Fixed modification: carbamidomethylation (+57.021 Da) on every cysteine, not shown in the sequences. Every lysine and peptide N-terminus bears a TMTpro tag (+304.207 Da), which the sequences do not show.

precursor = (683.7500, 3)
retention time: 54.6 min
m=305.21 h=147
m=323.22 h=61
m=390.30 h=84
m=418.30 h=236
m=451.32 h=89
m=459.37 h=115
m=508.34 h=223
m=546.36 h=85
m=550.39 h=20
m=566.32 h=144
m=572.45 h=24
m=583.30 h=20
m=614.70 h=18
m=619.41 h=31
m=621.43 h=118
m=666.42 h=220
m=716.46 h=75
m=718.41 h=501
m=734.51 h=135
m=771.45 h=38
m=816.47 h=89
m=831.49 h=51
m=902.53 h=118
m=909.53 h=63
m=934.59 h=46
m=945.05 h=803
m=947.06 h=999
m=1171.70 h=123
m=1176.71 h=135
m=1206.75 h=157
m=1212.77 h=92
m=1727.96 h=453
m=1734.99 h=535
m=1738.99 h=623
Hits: {"IQGDLAGRAEILGK": "very strong"}
PTMs: only the fixed ones; Theoretical neutral mass: 2048.2239 Da; Precursor mass error: +2.1 ppm; Share of listed intensity explained: 29%; Cleavages seen: 10 of 13; Residues whose order the peaks leave open: G3-D4, G7-R8, A9-E10
Assignments: 305.21 tag ion | 390.30 a1 | 418.30 b1 | 451.32 y1 | 546.36 b2 | 621.43 y3 | 666.42 y10++ | 718.41 b4 | 734.51 y4 | 771.45 b12++ | 816.47 y13++ | 831.49 b5 | 902.53 b6 | 934.59 y6

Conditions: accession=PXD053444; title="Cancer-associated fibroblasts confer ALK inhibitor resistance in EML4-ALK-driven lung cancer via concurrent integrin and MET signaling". organism=Homo sapiens. Recorded for this sample: run type: fraction series; extract: whole proteome (no phospho-enrichment); tmt channels: vehicle (DMSO) or ALK inhibitor (AL1), monoculture or coculture with fibroblasts, 4 replicates each; fraction: 18. Cleavage enzyme: trypsin. These spectra were measured on Q Exactive.